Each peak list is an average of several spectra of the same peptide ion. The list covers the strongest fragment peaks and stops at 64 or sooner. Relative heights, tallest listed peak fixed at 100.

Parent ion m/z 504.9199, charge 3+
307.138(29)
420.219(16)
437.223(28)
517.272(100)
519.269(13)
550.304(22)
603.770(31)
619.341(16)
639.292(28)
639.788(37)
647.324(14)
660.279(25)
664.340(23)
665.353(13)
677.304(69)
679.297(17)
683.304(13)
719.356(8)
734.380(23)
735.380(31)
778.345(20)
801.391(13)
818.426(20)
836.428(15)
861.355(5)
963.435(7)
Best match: WLHINATC[Carbamidomethyl]PLC[Carbamidomethyl]K (0.99)
Mods: carbamidomethylation on C8 and carbamidomethylation on C11
Molecular formula: C67H105N19O17S2
Residues the ladder does not order: W1-H3, C11-K12
Ions assigned: 307.138 y2 | 420.219 y3 | 517.272 y4 | 677.304 y5 | 778.345 y6 | 437.223 b3 | 550.304 b4 | 664.340 b5 | 735.380 b6 | 836.428 b7 | 660.279 y5-NH3 | 647.324 b5-NH3 | 665.353 b5 isotope

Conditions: The sample material stems from Zea mays. Fragment ions were generated by CID.